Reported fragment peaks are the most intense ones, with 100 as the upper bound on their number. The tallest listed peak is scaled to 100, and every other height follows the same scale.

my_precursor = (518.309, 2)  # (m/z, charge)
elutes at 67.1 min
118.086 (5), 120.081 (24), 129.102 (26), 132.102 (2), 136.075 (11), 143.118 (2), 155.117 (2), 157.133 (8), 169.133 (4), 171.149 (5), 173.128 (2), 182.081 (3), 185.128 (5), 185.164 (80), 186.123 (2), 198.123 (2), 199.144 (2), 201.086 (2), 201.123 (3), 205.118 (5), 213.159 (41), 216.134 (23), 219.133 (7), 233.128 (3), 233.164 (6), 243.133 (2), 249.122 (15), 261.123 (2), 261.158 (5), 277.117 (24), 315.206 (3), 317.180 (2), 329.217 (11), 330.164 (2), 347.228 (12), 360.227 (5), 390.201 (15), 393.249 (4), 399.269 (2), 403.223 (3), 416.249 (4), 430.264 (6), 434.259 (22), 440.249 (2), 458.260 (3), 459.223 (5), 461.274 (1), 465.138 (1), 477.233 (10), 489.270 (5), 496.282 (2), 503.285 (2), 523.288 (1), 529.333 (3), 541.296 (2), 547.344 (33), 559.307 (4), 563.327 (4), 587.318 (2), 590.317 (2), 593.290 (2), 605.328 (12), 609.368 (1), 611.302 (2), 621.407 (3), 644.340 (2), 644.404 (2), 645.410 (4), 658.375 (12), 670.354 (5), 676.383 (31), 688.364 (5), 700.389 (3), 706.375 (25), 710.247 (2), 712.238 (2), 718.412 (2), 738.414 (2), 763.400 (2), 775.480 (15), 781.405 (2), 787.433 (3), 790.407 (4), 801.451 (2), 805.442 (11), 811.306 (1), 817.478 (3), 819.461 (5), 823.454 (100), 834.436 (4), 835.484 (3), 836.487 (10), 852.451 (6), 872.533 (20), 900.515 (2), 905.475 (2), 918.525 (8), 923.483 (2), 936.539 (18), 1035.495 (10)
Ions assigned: [(118.086, "y1"), (120.081, "immonium F"), (185.164, "a2"), (198.123, "internal SK-H2O"), (201.123, "y2-H2O"), (213.159, "b2"), (216.134, "internal SK"), (219.133, "y2"), (233.164, "internal LF-CO"), (243.133, "internal EL"), (249.122, "internal FE-CO"), (261.158, "internal LF"), (277.117, "internal FE"), (317.180, "internal SKT"), (329.217, "y3-H2O"), (330.164, "internal ELS"), (347.228, "y3"), (360.227, "b3"), (390.201, "internal LFE"), (403.223, "y7-H2O(2+)"), (416.249, "y4-H2O"), (430.264, "internal LSKT"), (434.259, "y4"), (458.260, "internal ELSK"), (461.274, "a4"), (477.233, "internal FELS"), (489.270, "b4"), (503.285, "internal LFEL"), (529.333, "y5-H2O"), (547.344, "y5"), (658.375, "y6-H2O"), (676.383, "y6"), (805.442, "y7-H2O"), (817.478, "b7"), (823.454, "y7"), (900.515, "b8-H2O"), (918.525, "b8"), (936.539, "y8")]
Best candidate: VLFELSKTV (prob. 0.99)
Modifications: none
Molecular formula: C49H82N10O14
Monoisotopic mass: 1034.6012 Da
Intensity explained: 67%
Cleavages seen: 8 of 8
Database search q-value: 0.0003
Observed mass: 1034.603 Da
Residues whose order the peaks leave open: none

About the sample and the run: Experimental condition: organism: Homo sapiens infected with Mycobacterium bovis BCG; strain: THP-1; material: macrophage-like cells (PMA-differentiated); treatment: infection with BCG-GFP; extract: HLA class I-bound peptides (W6/32 immunoprecipitation); fraction: pooled odd HPLC fractions. The peptides were analyzed without enzymatic digestion. Data acquired on Orbitrap Fusion Lumos.